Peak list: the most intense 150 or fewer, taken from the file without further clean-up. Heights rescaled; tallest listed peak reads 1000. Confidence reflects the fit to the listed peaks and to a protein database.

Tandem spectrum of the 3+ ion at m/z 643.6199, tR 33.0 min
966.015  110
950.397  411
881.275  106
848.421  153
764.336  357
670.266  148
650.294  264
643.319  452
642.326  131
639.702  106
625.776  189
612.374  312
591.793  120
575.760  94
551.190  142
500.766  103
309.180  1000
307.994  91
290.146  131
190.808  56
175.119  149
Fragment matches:
m/z 175.119: y1
m/z 290.146: y2
m/z 650.294: y5
m/z 764.336: y6
m/z 848.421: b7
m/z 950.397: y8
Match: YKEAELNMGENSC(cam)IDR, probability 90%
PTMs: carbamidomethylation on C13
Precursor mass error: -1.3 ppm
Source protein: Mitochondrial import inner membrane translocase subunit TIM10 (TIM10, Q9ZW33)
Protein positions: 45-60
Neutral mass: 1927.838 Da
Order not shown by the fragments: Y1-N7, G9-E10, S12-I14

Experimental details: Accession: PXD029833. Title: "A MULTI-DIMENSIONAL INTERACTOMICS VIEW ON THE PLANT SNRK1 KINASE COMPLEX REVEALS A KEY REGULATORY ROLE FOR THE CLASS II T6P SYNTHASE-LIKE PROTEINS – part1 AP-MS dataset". The origin of the sample is Arabidopsis thaliana. Proteolytic enzyme: trypsin.